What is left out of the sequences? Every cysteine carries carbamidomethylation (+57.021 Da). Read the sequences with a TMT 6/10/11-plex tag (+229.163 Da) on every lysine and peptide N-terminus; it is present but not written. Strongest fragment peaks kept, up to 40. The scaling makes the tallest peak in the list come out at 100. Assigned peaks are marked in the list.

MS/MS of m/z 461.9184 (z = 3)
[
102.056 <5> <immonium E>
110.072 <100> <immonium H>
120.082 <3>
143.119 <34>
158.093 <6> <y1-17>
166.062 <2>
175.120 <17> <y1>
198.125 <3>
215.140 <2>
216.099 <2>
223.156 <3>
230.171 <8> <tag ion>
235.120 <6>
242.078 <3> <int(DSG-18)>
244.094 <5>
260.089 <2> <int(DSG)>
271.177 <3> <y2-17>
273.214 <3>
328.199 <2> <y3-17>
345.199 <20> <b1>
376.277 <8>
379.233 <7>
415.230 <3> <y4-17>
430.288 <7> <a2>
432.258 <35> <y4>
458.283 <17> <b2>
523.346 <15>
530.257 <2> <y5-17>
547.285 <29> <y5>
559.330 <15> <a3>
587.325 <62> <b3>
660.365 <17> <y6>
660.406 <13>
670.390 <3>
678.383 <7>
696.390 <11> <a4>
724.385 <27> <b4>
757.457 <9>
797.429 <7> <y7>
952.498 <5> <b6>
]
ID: DLEHLDSGIR
Confidence: 99%
Other possibilities: none
Modifications: only the fixed ones; Precursor mass error: -1.7 ppm; Share of listed intensity explained: 76%; Cleavages seen: 7 of 9; Source protein: Argininosuccinate synthase (argG, Q0JY61); Position in protein: 206-215; Neutral mass: 1382.733 Da; Order not shown by the fragments: S7-I9

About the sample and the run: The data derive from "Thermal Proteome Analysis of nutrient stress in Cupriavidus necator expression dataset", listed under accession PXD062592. The sample was taken from Cupriavidus necator H16. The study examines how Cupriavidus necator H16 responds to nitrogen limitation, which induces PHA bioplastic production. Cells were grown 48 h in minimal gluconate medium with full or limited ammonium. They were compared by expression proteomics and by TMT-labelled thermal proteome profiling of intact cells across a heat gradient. The sample: strain: H16; material: cells. Digest: trypsin. Instrument: Q Exactive. The software merged each recognised isotope cluster into one peak at charge 1.